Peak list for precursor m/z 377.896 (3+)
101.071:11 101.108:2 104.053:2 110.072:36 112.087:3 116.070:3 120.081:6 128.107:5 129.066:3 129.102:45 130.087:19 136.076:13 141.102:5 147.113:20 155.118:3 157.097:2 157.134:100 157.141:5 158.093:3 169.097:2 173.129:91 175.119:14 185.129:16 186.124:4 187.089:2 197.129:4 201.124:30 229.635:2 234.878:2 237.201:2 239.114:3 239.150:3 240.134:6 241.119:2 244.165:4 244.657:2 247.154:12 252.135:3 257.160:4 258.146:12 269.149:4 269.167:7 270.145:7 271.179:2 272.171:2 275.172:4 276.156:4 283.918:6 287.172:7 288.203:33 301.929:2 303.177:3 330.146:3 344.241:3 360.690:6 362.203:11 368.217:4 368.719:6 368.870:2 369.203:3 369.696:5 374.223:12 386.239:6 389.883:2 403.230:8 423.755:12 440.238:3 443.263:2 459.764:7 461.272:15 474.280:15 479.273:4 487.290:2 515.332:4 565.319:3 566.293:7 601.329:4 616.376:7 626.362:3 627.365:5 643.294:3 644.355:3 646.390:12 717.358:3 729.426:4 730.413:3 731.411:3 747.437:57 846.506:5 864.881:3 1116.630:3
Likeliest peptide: AITVTK(+57.02)VSQK (confidence 90%)
Modified residues: carbamidomethylation on K6 | Chemical formula: C49H90N14O16 | Monoisotopic mass: 1130.6659 Da | Intensity explained: 46% | Bonds covered: 8 of 9
Peak assignments: immonium Q 101.071; immonium K 101.108; y1-H2O 129.102; y1-NH3 130.087; y1 147.113; a2 157.134; b2 185.129; y2-H2O 257.160; y2-NH3 258.146; y2 275.172; y3 362.203; y6^2+ 374.223; int VTK(+57.02) 386.239; y7^2+ 423.755; y4-H2O 443.263; y4 461.272; y8^2+ 474.280; int TVTK(+57.02) 487.290; y5 646.390; y6-H2O 729.426; y6-NH3 730.413; y6 747.437; y7 846.506

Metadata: Cleavage enzyme: trypsin. Instrument: Q Exactive HF-X.